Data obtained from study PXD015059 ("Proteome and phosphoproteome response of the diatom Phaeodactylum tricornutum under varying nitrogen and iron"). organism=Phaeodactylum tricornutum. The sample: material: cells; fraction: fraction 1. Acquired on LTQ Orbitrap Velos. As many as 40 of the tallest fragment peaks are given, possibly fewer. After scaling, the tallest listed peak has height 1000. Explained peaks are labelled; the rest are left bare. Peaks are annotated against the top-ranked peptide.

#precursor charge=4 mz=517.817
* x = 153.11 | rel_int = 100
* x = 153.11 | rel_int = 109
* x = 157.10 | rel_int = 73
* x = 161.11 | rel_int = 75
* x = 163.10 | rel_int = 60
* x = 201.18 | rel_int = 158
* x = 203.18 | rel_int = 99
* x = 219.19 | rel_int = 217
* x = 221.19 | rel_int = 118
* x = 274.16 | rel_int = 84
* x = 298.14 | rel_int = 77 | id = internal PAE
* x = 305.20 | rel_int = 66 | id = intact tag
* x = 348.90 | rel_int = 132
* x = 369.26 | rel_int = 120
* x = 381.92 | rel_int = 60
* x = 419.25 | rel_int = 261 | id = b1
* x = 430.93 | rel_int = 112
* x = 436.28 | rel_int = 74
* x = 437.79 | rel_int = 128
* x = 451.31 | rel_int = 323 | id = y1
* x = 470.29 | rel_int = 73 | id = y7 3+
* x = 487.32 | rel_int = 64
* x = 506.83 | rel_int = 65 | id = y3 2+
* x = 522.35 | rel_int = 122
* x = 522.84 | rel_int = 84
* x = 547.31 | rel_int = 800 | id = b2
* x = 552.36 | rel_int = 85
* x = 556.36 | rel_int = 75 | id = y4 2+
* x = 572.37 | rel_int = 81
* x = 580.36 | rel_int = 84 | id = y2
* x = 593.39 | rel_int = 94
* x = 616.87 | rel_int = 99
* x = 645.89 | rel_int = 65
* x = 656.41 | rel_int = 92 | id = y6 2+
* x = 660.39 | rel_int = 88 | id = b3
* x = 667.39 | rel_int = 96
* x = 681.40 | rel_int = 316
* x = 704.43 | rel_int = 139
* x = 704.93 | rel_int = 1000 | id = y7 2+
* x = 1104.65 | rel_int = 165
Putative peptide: [iTRAQ8plex]-NQIPAEVK[iTRAQ8plex]EK[iTRAQ8plex]
P(correct): 0.99
Modifications: an iTRAQ 8-plex tag on the N-terminus, an iTRAQ 8-plex tag on K8 and an iTRAQ 8-plex tag on K10 | Formula: C71[13C]21H158N23[15N]3O26 | Calculated mass: 2067.2456 Da | Explained intensity: 49% | Bond coverage: 8 of 9 | Stretches of unproven order: A5-E6